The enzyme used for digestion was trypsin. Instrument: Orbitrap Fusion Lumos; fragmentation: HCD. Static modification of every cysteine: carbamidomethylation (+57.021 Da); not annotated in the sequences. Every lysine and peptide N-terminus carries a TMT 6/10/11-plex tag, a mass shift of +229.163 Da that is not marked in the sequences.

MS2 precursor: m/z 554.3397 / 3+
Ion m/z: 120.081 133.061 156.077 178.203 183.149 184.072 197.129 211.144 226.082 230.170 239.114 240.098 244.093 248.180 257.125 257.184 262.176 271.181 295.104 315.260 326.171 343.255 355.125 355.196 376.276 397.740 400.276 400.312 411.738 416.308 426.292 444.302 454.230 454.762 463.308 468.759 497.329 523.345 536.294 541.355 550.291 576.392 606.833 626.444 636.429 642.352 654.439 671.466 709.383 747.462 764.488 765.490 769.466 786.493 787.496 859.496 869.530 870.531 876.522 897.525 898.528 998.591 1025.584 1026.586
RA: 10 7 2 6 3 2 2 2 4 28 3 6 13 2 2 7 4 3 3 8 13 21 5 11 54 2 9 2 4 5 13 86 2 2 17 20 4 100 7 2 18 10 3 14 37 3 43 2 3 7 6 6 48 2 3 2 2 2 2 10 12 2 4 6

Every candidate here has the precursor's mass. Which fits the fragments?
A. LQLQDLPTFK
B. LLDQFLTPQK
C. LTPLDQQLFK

C. Matching b and y ions: 4 for A, 2 for B and 12 for C.

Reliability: 0.99
Fragment matches: 120.081 [imm. F] | 183.149 [internal-PL-CO] | 211.144 [internal-PL] | 230.170 [tag ion] | 244.093 [internal-DQ] | 257.125 [internal-QQ] | 262.176 [y2++] | 315.260 [a1] | 326.171 [internal-PLD] | 343.255 [b1] | 376.276 [y1] | 416.308 [a2] | 426.292 [b2-H2O] | 444.302 [b2] | 454.230 [internal-PLDQ] | 523.345 [y2] | 541.355 [b3] | 626.444 [a4] | 636.429 [y3] | 654.439 [b4] | 747.462 [y4-NH3] | 764.488 [y4] | 769.466 [b5] | 869.530 [a6] | 870.531 [a6 isotope] | 897.525 [b6] | 1025.584 [b7]